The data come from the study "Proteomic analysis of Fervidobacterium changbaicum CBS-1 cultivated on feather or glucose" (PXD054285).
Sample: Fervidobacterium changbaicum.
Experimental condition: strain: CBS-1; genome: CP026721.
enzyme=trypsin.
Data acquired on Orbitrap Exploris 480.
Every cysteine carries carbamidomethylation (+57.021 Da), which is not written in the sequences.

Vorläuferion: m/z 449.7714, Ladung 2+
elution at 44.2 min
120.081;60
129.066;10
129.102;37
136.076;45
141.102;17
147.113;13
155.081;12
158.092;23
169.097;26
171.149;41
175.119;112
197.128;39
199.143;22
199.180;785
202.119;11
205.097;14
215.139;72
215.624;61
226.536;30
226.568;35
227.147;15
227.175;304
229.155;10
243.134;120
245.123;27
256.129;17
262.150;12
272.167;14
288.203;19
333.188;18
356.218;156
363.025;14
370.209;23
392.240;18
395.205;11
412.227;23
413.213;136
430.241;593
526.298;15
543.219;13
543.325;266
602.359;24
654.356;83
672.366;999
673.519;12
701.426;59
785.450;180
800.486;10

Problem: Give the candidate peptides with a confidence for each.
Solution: IIEIPASR
Confidence: secure, 99%

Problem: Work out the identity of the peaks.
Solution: 672.366 y6, 199.180 a2, 430.241 y4, 227.175 b2, 543.325 y5, 785.450 y7, 356.218 b3, 413.213 y4-17, 243.134 internal-IE, 175.119 y1, 654.356 y6-18, 215.139 internal-IE-28, 215.624 y4^2+, 245.123 y2-17, 169.097 internal-PA, 158.092 y1-17, 412.227 y4-18, 333.188 y3, 256.129 internal-PAS, 141.102 internal-PA-28, 526.298 y5-17, 272.167 y5^2+, 262.150 y2

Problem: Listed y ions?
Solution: y1, y2, y3, y4, y5, y6 and y7.